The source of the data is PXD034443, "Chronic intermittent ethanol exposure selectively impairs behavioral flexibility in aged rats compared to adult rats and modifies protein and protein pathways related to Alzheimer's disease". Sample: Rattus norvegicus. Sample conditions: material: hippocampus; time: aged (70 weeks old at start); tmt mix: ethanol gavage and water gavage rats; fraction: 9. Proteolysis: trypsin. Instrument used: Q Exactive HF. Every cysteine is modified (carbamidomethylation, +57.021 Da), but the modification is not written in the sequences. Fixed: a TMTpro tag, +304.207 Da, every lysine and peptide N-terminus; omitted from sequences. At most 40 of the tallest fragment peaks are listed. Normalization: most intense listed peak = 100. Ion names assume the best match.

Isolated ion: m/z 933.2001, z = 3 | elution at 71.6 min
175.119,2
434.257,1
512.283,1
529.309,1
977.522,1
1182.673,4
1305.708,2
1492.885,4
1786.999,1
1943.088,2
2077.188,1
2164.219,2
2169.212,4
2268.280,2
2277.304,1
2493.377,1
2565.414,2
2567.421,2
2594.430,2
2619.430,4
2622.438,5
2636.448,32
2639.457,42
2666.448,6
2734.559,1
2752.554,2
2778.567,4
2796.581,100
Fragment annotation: 175.119 is y_1, 529.309 is y_5, 1492.885 is y_15, 2077.188 is y_21, 2164.219 is y_22, 2277.304 is y_23, 1182.673 is y_24(2+), 434.257 is b_1, 977.522 is b_7, 1305.708 is b_10, 1786.999 is b_15, 1943.088 is b_17, 512.283 is y_5-NH3
ID: ESLSGQAATRPLVATVGLNVPASVR
Chance of being right: 90%
Elemental formula: C115[13C]7H210N34[15N]2O38
Share of listed intensity explained: 10%
Protein match: Cytochrome b-c1 complex subunit Rieske, mitochondrial (Uqcrfs1, P20788)
Position in protein: 53-77
Organism: Rattus norvegicus
Precursor neutral mass: 2796.578 Da